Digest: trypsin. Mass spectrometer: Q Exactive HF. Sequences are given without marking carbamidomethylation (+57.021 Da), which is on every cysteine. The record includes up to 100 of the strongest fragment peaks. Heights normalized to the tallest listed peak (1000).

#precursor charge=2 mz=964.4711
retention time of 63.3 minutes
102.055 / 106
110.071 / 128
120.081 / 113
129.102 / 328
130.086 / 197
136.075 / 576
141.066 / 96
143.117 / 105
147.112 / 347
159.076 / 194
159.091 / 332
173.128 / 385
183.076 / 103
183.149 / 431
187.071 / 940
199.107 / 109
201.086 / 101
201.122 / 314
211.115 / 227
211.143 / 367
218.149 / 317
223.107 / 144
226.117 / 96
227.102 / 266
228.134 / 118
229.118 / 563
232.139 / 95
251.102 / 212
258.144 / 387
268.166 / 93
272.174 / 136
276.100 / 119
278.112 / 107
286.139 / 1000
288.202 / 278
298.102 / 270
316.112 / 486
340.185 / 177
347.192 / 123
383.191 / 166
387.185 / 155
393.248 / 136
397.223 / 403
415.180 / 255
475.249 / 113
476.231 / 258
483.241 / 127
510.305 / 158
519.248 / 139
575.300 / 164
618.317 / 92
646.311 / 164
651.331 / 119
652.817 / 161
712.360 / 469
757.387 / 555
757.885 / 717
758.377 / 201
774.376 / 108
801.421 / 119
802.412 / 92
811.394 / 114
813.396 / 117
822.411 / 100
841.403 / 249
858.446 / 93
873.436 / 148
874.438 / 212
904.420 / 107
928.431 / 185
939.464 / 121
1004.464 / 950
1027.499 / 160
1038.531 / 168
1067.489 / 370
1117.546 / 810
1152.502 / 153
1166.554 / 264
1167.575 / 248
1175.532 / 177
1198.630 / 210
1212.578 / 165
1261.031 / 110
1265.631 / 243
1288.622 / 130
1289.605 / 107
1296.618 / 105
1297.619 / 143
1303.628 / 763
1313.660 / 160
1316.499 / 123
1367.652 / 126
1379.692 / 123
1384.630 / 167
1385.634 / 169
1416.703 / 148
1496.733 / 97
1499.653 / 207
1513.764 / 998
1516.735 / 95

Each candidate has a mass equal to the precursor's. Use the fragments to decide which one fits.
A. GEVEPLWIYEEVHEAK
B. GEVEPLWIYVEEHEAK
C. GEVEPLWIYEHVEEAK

Best fit: C

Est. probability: 0.99
Assignments:
  286.139 b(3)
  1513.764 y(12)
  1004.464 y(8)
  187.071 b(2)
  1117.546 y(9)
  1303.628 y(10)
  757.885 y(12)++ M+1
  136.075 immonium Y
  229.118 internal EV
  757.387 y(12)++
  712.360 y(6)
  183.149 internal PL-CO
  397.223 internal PLW
  258.144 a(3)
  211.143 internal PL
  147.112 y(1)
  159.091 immonium W
  129.102 y(1)-H2O
  218.149 y(2)
  201.122 y(2)-NH3
  227.102 internal EP
  476.231 y(4)
  415.180 b(4)
  841.403 y(7)
  130.086 y(1)-NH3
  159.076 a(2)
  340.185 internal EPL
  575.300 y(5)
  510.305 internal PLWI
  387.185 a(4)
  1416.703 y(11)
  110.071 immonium H
  347.192 y(3)
  813.396 y(13)-NH3++
  811.394 b(7)
  199.107 internal EP-CO
  102.055 immonium E
  183.076 internal EA-H2O
  201.086 internal EA
  1496.733 y(12)-NH3
  802.412 internal PLWIYE